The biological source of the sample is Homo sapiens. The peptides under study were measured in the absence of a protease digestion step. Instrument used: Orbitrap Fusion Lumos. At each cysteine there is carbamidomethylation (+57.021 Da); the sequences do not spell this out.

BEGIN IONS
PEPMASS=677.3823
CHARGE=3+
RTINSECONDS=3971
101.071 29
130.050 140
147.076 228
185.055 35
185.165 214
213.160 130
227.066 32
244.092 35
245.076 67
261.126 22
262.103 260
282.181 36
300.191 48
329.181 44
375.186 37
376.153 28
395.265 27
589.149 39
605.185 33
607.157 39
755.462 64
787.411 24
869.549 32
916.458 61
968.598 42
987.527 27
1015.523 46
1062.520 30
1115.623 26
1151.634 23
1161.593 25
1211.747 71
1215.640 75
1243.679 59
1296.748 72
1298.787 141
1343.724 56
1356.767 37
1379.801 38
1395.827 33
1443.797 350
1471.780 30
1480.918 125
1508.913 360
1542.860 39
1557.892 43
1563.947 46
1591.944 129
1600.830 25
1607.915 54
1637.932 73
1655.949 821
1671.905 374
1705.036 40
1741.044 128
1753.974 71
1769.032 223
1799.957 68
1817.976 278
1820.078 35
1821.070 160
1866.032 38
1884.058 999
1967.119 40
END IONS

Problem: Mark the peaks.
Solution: y1 +Q = 147.076 | y2 +D = 262.103 | y3 +I = 375.186 | y9 = 1062.520 | y10 +V = 1161.593 | y16 = 1817.976 | b2 +LV = 213.160 | b3 +S = 300.191 | b8 = 869.549 | b11 +VSR = 1211.747 | b12 +S = 1298.787 | b13 +P = 1395.827 | b14 +I = 1508.913 | b15 +M[+15.9949] = 1655.949 | b16 +I = 1769.032 | b17 +D = 1884.058 | y1-NH3 = 130.050 | y2-H2O = 244.092 | y2-NH3 = 245.076 | y13-H2O = 1471.780 | y14-NH3 = 1600.830 | y16-CH4SO = 1753.974 | y16-H2O = 1799.957 | b3-H2O = 282.181 | b4-H2O = 395.265 | b15-CH4SO = 1591.944 | b15-H2O = 1637.932 | b16-CH4SO = 1705.036 | b17-H2O = 1866.032 | a2 = 185.165 | a14 = 1480.918 | a16 = 1741.044 | internal IM[+15.9949] = 261.126 | internal SIQ = 329.181 | internal M[+15.9949]ID = 376.153 | immonium Q = 101.071

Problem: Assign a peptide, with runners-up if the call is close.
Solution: LVSIQKSIVSRSPIM[+15.9949]IDQ (confidence 0.99)

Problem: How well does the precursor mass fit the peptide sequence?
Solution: m/z (calc) = 677.3820; error = +0.4 ppm.

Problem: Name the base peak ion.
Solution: For m/z 1884.058, the assignment is b17: the first 17 residues (LVSIQKSIVSRSPIMID), charge 1+.